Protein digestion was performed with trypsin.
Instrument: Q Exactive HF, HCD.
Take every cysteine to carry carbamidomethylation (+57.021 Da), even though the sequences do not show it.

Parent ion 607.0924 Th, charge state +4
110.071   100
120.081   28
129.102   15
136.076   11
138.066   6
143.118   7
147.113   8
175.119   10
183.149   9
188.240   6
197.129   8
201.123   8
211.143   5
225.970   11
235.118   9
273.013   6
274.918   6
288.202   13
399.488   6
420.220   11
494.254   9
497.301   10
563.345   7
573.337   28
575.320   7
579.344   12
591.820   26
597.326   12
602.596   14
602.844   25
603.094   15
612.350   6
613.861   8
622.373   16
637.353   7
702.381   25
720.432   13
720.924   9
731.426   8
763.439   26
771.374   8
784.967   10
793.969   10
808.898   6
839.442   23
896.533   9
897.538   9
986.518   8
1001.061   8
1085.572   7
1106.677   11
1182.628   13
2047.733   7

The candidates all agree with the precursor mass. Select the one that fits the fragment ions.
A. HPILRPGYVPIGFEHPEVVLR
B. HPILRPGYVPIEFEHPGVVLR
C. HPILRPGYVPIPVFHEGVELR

HPILRPGYVPIPVFHEGVELR, option C. Match counts for b and y ions: 7 for A, 7 for B and 16 for C.

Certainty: 99%
Annotation:
m/z 110.07: immonium H
m/z 573.34: y5
m/z 120.08: immonium F
m/z 763.44: y20^3+
m/z 591.82: y10^2+
m/z 602.84: precursor-17^4+
m/z 702.38: y6
m/z 839.44: y7
m/z 622.37: b11^2+
m/z 603.09: precursor-17^4+ 13C
m/z 602.60: precursor-18^4+
m/z 720.43: b13^2+
m/z 1182.63: y10
m/z 288.20: y2
m/z 420.22: y7^2+
m/z 136.08: immonium Y
m/z 793.97: b14^2+
m/z 175.12: y1
m/z 784.97: b14-18^2+
m/z 235.12: b2
m/z 183.15: internal PI-28
m/z 613.86: b11-17^2+
m/z 197.13: internal VP
m/z 986.52: y8
m/z 1085.57: y9
m/z 637.35: b17^3+
m/z 211.14: internal PI